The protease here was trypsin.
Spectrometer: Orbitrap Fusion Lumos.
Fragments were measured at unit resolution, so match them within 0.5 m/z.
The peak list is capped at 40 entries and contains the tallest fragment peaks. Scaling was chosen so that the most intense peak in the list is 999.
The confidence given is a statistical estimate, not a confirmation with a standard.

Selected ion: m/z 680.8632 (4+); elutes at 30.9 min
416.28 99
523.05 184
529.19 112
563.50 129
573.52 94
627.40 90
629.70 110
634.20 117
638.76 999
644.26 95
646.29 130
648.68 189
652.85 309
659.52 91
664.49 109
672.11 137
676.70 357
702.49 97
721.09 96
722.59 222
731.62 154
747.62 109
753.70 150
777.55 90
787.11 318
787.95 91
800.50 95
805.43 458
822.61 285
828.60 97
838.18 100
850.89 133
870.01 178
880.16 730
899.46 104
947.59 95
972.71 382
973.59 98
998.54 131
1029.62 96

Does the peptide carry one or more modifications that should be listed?
No, none.

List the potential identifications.
LGHGVVTIGKDAEGARADVEESLAVAR - very strong

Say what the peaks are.
416.28: y4
563.50: b6
664.49: b7
676.70: parent-H2O++++
722.59: y14++
777.55: b8
787.11: y15++
805.43: y24+++
822.61: y16++
880.16: y17++
972.71: y19++

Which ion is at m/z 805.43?
m/z 805.43 is y24+++: the last 24 residues (GVVTIGKDAEGARADVEESLAVAR), charge 3+.

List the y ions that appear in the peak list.
y4, y14, y15, y16, y17, y19 and y24.

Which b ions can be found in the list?
b6, b7 and b8.